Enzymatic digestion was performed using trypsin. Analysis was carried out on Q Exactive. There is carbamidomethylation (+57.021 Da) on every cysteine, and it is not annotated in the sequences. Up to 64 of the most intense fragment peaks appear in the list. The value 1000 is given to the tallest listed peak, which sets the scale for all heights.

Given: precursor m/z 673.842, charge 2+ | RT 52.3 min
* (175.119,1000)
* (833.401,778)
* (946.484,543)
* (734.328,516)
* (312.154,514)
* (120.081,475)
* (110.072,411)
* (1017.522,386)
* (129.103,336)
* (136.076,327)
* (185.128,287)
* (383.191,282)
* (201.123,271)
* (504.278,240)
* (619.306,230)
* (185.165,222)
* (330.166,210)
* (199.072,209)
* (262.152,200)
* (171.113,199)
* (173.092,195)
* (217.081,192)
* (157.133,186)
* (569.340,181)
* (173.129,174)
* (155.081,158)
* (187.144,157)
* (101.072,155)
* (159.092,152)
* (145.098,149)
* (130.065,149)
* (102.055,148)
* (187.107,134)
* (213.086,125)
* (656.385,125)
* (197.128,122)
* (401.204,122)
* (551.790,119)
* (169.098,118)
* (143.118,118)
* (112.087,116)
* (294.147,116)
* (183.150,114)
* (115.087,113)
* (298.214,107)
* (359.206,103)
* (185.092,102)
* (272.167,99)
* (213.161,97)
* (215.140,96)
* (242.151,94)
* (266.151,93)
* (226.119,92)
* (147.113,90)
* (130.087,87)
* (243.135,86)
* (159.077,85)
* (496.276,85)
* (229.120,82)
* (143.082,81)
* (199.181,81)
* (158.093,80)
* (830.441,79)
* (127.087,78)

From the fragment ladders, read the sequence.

The neutral mass of the precursor (m/z 673.842, 2+) is 1345.669 Da.

y series, read from the C-terminus, starting from water plus a proton (19.018):
y1 175.119: +156.101 = R
y2 262.152: +87.033 = S
y4 504.278: +242.126 = maybe E + L/I, or K + N; order not shown
y5 619.306: +115.028 = D
y6 734.328: +115.022 = D
y7 833.401: +99.073 = V
y8 946.484: +113.083 = L/I
y9 1017.522: +71.038 = A
Taking the last y ion from MH+ leaves 329.15 = a gap of unknown composition

Reading the b ions from the N-terminus, with a proton (1.007) as the start:
b2 217.081: +216.074 = maybe D + T, or E + S; order not shown
b3 330.166: +113.085 = L/I
b4 401.204: +71.038 = A

Partial sequence: <gap 216.074>LALVDD<gap 242.126>SR. I and L are not distinguished.

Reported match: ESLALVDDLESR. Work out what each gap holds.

- ES: calculated 216.075, observed 216.074
- LE: calculated 242.127, observed 242.126
Calculated mass 1345.673 Da; observed 1345.669 Da.

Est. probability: 99%
Identified fragments:
ion	m/z
y1	175.119
y7	833.401
y8	946.484
y6	734.328
b3-18	312.154
y9	1017.522
internal-LA	185.128
b4-18	383.191
internal-SL	201.123
y4	504.278
y5	619.306
internal-LV-28	185.165
b3	330.166
b2-18	199.072
y2	262.152
b2	217.081
internal-LA-28	157.133
internal-SL-28	173.129
a1	102.055
b4	401.204
imm R-17	112.087
internal-LAL	298.214
internal-LV	213.161
internal-LE-28	215.140
internal-LE	243.135
b5-18	496.276
internal-DL	229.120
y1-17	158.093